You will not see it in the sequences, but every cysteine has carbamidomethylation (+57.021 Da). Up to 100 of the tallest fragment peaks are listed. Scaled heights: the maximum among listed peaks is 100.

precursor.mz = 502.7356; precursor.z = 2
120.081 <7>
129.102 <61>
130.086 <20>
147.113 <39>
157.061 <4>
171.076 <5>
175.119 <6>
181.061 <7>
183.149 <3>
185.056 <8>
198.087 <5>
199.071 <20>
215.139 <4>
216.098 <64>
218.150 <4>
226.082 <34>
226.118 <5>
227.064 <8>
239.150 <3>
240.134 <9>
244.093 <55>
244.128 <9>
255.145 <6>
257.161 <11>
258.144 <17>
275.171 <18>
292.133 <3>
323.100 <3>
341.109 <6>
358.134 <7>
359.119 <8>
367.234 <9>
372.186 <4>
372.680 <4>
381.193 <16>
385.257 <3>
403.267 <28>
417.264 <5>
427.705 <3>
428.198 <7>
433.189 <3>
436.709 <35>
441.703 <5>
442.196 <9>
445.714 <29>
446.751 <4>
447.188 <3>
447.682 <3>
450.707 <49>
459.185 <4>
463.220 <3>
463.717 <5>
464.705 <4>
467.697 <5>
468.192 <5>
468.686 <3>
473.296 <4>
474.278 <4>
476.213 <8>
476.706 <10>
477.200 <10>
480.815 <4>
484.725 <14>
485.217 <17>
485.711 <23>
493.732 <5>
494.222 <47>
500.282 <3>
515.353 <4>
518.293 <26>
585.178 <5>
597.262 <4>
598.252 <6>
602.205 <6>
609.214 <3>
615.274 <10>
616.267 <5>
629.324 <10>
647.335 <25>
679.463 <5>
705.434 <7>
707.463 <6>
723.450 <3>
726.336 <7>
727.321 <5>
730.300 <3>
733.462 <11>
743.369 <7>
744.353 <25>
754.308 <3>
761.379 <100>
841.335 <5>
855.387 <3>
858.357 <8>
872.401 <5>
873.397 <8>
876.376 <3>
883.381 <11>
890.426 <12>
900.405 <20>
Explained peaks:
147.113  y1 +K
275.171  y2 +Q
403.267  y3 +K
518.293  y4 +D
647.335  y5 +E
761.379  y6 +N
381.193  y6++
890.426  y7 +E
445.714  y7++
244.093  b2 +NE
358.134  b3 +N
602.205  b5 +ED
730.300  b6 +K
858.357  b7 +Q
129.102  y1-H2O
130.086  y1-NH3
257.161  y2-H2O
258.144  y2-NH3
385.257  y3-H2O
500.282  y4-H2O
629.324  y5-H2O
743.369  y6-H2O
744.353  y6-NH3
372.186  y6-H2O++
372.680  y6-NH3++
873.397  y7-NH3
436.709  y7-H2O++
226.082  b2-H2O
227.064  b2-NH3
341.109  b3-NH3
585.178  b5-NH3
841.335  b7-NH3
216.098  a2
493.732  precursor-H2O++
494.222  precursor-NH3++
244.128  DK internal
359.119  NED internal
Rank 1: NENEDKQK
Match probability: 0.99
Other possibilities: -
Formula: C39H65N13O18; Calculated monoisotopic mass: 1003.4571 Da; Precursor error: -0.4 ppm; Intensity explained: 63%; Bond coverage: 7 of 7

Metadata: Experimental condition: run type: standard. How were the ions fragmented? By HCD. The sample consists of synthetic peptides.